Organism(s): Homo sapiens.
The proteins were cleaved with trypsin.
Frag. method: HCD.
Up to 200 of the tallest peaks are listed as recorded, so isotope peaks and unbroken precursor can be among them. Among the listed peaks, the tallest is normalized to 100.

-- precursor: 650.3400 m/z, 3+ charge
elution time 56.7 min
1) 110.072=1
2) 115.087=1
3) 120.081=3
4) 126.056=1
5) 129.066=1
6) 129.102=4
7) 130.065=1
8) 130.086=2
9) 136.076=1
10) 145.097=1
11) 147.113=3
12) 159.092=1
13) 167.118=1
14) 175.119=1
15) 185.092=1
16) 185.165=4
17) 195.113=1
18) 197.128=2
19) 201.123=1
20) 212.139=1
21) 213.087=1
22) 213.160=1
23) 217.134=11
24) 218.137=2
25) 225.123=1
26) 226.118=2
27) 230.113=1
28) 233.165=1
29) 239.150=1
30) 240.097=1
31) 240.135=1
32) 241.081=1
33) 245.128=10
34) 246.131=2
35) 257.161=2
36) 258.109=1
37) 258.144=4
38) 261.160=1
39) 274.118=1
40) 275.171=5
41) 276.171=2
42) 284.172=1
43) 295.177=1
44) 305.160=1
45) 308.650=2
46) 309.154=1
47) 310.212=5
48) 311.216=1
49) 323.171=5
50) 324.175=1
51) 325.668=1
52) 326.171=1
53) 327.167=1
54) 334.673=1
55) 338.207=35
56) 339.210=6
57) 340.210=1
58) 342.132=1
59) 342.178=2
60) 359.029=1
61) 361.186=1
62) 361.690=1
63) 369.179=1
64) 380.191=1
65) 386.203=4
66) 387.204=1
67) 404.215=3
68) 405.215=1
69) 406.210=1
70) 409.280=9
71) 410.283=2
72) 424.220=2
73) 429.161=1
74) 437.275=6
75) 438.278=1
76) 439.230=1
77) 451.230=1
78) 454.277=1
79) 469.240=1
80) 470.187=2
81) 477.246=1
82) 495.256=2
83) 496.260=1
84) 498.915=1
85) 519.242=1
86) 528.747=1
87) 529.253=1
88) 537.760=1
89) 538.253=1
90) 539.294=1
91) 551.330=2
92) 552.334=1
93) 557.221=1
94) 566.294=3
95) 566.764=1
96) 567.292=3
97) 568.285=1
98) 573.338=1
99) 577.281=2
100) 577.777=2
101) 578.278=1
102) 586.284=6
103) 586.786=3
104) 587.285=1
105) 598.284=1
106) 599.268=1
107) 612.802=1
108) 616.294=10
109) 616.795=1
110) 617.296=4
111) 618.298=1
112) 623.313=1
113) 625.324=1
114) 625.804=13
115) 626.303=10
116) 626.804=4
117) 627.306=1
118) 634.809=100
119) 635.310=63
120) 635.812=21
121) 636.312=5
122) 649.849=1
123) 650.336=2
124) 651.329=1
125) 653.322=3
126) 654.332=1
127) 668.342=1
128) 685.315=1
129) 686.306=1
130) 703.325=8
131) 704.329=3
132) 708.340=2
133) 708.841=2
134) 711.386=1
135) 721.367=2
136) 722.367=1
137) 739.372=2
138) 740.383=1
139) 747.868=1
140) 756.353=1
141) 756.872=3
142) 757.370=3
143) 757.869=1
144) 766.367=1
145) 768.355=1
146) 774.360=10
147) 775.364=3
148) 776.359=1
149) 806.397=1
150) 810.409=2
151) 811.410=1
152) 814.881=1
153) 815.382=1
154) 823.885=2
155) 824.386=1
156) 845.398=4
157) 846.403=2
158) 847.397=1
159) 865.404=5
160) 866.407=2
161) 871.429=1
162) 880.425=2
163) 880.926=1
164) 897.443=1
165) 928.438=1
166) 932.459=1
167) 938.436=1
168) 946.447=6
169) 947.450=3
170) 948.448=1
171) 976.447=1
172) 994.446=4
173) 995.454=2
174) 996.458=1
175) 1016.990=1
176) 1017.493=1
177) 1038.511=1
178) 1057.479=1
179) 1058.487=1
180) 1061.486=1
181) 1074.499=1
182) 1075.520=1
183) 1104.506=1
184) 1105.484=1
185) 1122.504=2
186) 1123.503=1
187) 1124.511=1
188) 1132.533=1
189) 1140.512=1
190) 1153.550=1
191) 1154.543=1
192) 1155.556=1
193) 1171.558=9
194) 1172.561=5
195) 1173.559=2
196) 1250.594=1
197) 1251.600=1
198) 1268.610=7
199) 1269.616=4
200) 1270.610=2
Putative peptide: [Gln->pyro-Glu]-QILVPFPPQTAASPDEQK
Estimated confidence: 99%
Elemental formula: C89H137N21O28
Monoisotopic mass: 1947.9942 Da
Intensity explained: 85%
Backbone bonds with an ion: 16 of 17
Source protein: DNA-directed RNA polymerase III subunit RPC5 (POLR3E, Q9NVU0)
Residues: 618-635
Protein's organism: Homo sapiens
Neutral mass: 1947.998 Da
Residues the ladder does not order: Q1-I2
Fragment assignments: 634.809 (y12++) | 635.310 (y12++ isotope) | 338.207 (b3) | 635.812 (y12++ 2nd isotope) | 625.804 (y12-H2O++) | 217.134 (int PF-CO) | 626.303 (y12-H2O++ isotope) | 245.128 (int PF) | 616.294 (y5) | 774.360 (y7) | 409.280 (a4) | 1171.558 (y11) | 703.325 (y6) | 1268.610 (y12) | 437.275 (b4) | 946.447 (y9) | 586.284 (y11++) | 339.210 (b3 isotope) | 636.312 (y12++ 3rd isotope) | 1172.561 (y11 isotope) | 323.171 (int PPQ) | 275.171 (y2) | 310.212 (a3) | 185.165 (int LV-CO) | 845.398 (y8) | 129.102 (y1-H2O) | 1269.616 (y12 isotope) | 386.203 (y3-H2O) | 617.296 (y5 isotope) | 258.144 (y2-NH3) | 626.804 (y12-H2O++ 2nd isotope) | 147.113 (y1) | 586.786 (y11++ isotope) | 775.364 (y7 isotope) | 404.215 (y3) | 757.370 (y14++ isotope) | 947.450 (y9 isotope) | 120.081 (imm F) | 704.329 (y6 isotope) | 567.292 (int PFPPQ) | 566.294 (int PPQTAA) | 756.872 (y14++) | 226.118 (int PQ) | 495.256 (int PPQTA) | 410.283 (a4 isotope) | 424.220 (int PPQT) | 257.161 (y2-H2O) | 708.340 (y13++) | 846.403 (y8 isotope) | 197.128 (a2) | 470.187 (int PDEQ) | 130.086 (y1-NH3) | 218.137 (int PF-CO isotope) | 1173.559 (y11 2nd isotope) | 246.131 (int PF isotope) | 577.281 (y11-H2O++) | 577.777 (y11-H2O++ isotope) | 1270.610 (y12 2nd isotope) | 708.841 (y13++ isotope) | 650.336 (p+++) | 308.650 (y5++) | 1057.479 (y10-NH3) | 528.747 (y10-H2O++) | 668.342 (int PFPPQT) | 587.285 (y11++ 2nd isotope) | 225.123 (b2) | 195.113 (int PP) | 438.278 (b4 isotope) | 757.869 (y14++ 2nd isotope) | 1074.499 (y10) | 519.242 (y4) | 1250.594 (y12-H2O) | 213.087 (int PD) | 1153.550 (y11-H2O) | 324.175 (int PPQ isotope) | 1251.600 (y12-H2O isotope) | 529.253 (y10-H2O++ isotope) | 948.448 (y9 2nd isotope) | 598.284 (y5-H2O) | 327.167 (int PQT) | 685.315 (y6-H2O) | 578.278 (y11-H2O++ 2nd isotope) | 618.298 (y5 2nd isotope) | 627.306 (y12-H2O++ 3rd isotope) | 387.204 (y3-H2O isotope) | 311.216 (a3 isotope) | 429.161 (int SPDE) | 340.210 (b3 2nd isotope) | 1058.487 (y10-NH3 isotope) | 213.160 (int LV) | 258.109 (int EQ) | 806.397 (y15++) | 756.353 (y7-H2O) | 599.268 (y5-NH3) | 496.260 (int PPQTA isotope) | 405.215 (y3 isotope) | 747.868 (y14-H2O++) | 928.438 (y9-H2O) | 167.118 (int PP-CO) | 230.113 (int QT) | 309.154 (int PQT-H2O) | 185.092 (int SP) | 240.097 (int EQ-H2O) | 469.240 (int PQTAA) | 537.760 (y10++)